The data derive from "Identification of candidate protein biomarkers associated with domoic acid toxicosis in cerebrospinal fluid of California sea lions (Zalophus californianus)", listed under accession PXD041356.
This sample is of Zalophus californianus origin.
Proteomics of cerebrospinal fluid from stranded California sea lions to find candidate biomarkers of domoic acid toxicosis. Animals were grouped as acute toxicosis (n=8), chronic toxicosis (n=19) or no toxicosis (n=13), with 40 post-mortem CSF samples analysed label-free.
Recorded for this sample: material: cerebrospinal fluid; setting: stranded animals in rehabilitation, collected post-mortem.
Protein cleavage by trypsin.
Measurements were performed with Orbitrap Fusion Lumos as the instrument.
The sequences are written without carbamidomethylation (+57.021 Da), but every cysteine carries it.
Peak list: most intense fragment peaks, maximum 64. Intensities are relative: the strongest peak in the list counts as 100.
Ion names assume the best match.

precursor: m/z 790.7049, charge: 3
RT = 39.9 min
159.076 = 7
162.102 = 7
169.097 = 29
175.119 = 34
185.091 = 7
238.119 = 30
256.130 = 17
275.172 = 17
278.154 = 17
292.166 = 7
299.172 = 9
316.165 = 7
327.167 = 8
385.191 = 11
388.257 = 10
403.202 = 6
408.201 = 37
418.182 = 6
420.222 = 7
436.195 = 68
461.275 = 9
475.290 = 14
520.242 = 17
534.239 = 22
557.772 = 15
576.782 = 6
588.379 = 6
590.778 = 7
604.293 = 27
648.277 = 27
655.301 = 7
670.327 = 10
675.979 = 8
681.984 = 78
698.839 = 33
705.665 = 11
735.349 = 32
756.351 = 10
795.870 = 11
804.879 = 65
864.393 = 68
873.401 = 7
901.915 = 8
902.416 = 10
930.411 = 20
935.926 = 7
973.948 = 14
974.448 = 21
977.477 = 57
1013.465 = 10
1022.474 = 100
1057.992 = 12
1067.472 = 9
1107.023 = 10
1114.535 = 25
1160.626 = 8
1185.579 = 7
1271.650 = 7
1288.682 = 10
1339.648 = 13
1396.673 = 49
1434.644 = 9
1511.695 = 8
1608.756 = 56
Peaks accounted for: y1 +R = 175.12 | y6 = 735.35 | y7 +E = 864.39 | y8 +L = 977.48 | y9 +H = 1114.54 | y9++ = 557.77 | y10 +A = 1185.58 | y12 +PG = 1339.65 | y12++ = 670.33 | y13 +G = 1396.67 | y13++ = 698.84 | y14 +D = 1511.70 | y14++ = 756.35 | y15 +P = 1608.76 | y15++ = 804.88 | y16++ +H = 873.40 | y17++ +G = 901.92 | y19++ +GS = 973.95 | y20++ +P = 1022.47 | y21++ +A = 1057.99 | y21+++ = 705.67 | b2 +AS = 159.08 | b3 +P = 256.13 | b4 +A = 327.17 | b11 = 974.45 | y15-H2O++ = 795.87 | y20-H2O++ = 1013.47 | b3-H2O = 238.12 | a4 = 299.17 | int. PA = 169.10 | int. SP = 185.09 | int. PGSGH = 436.20 | y17++ isotope = 902.42
Leading candidate: ASPAPGSGHPDGPGAHLEMNSLDR, probability 99%
Chemical formula: C98H152N32O35S | Share of listed intensity explained: 66% | Cleavages seen: 16 of 23 | Neutral mass: 2369.093 Da